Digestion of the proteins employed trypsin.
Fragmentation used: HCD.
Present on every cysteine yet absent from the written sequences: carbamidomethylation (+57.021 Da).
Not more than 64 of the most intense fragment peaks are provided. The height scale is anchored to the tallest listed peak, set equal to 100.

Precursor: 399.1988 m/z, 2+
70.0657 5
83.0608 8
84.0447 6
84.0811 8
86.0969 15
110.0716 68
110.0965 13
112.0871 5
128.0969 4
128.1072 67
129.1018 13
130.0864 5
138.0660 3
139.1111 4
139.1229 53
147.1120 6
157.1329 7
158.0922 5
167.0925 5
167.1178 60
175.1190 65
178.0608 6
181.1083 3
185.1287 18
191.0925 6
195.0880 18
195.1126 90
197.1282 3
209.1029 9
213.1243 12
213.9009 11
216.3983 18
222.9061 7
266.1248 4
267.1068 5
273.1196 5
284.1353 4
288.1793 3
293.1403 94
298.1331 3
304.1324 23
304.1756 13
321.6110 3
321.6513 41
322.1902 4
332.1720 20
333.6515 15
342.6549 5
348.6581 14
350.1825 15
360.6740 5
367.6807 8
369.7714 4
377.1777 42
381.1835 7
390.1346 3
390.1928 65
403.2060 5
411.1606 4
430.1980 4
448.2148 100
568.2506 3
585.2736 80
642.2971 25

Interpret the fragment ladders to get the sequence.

Precursor neutral mass is 796.383 Da (m/z 399.1988, charge state 2+).

y series, reading in from the C-terminus, initial value water plus a proton (19.018):
y1 175.1190: +156.1012 = R
y3 377.1777: +202.0587 = a gap consistent with A + M, or D + S
y4 448.2148: +71.0371 = A
y5 585.2736: +137.0588 = H
y6 642.2971: +57.0235 = G
From the end of the y ladder to the whole peptide (MH+): 155.09 = L/I with the terminal +42.01

The b ions, taken from the N-terminus, build up from a proton (1.007):
b ion 213.1243: +212.1170 = residues left unassigned
b ion 350.1825: +137.0582 = H

That gives [+42.0106]-LGHA[202.0587 Da]R; these steps do not settle the rest. Any L could be I.

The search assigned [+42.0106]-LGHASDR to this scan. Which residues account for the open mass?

SD accounts for the 202.0587 gap (calc. 202.059).
Calculated mass 796.383 Da; observed 796.383 Da.

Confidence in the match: 0.85
Labelled peaks:
175.12 y1
377.18 y3
448.21 y4
585.27 y5
293.14 y5^2+
642.30 y6
321.65 y6^2+
213.12 b2
350.18 b3
158.09 y1-NH3
273.12 y2-NH3
568.25 y5-NH3
284.14 y5-H2O^2+
195.11 b2-H2O
332.17 b3-H2O
403.21 b4-H2O
128.11 a1
185.13 a2
322.19 a3
390.19 precursor-H2O^2+
167.09 int. GH-CO
181.11 int. HA-CO
195.09 int. GH
209.10 int. HA
266.12 int. GHA
411.16 int. HASD
86.10 imm. L/I
110.07 imm. H
112.09 imm. R-NH3